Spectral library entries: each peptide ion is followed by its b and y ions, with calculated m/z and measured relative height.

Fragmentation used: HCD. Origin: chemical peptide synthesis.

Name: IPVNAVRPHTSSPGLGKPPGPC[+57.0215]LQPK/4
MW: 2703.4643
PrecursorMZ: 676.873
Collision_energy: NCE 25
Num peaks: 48
147.113 5 y1
211.144 109 b2
244.166 118 y2
310.213 40 b3
424.255 18 b4
424.261 18 b8^2
448.737 35 y8^2
482.603 48 y14^3
492.791 21 b9^2
495.293 23 b5
497.263 999 y9^2
509.619 4 b15^3
543.314 20 b10^2
561.310 9 y10^2
571.325 42 b17^3
574.307 23 y17^3
586.830 19 b11^2
589.821 14 y11^2
594.361 15 b6
603.676 142 b18^3
630.346 68 b12^2
636.027 10 b19^3
652.344 19 y19^3
655.034 9 b20^3
674.874 12 y13^2
704.377 14 y20^3
707.383 84 b14^2
723.400 87 y14^2
737.400 57 y21^3
740.728 9 b22^3
742.392 14 y6
750.462 29 b7
761.079 37 y22^3
763.926 107 b15^2
766.916 15 y15^2
778.423 15 b23^3
792.436 116 b16^2
799.094 151 y23^3
810.432 27 y16^2
821.109 52 b24^3
832.116 169 y24^3
856.484 280 b17^2
860.956 9 y17^2
864.467 92 y25^3
896.466 81 y8
984.574 10 b9
993.519 159 y9
1259.686 15 b12

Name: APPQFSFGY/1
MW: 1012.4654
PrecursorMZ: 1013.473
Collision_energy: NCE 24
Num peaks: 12
169.097 95 b2
266.150 29 b3
386.171 15 y3
394.208 288 b4
541.277 701 b5
620.271 84 y5
628.309 454 b6
748.330 11 y6
775.377 999 b7
832.399 489 b8
845.383 861 y7
942.436 670 y8

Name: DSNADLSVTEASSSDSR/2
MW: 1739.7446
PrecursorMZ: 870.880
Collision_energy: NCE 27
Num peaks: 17
175.119 93 y1
262.151 193 y2
317.109 140 b3
388.146 189 b4
503.173 182 b5
551.242 96 y5
616.257 180 b6
638.274 313 y6
703.289 122 b7
709.311 274 y7
838.354 351 y8
939.401 999 y9
1038.470 342 y10
1125.502 910 y11
1238.586 218 y12
1353.613 320 y13
1424.650 100 y14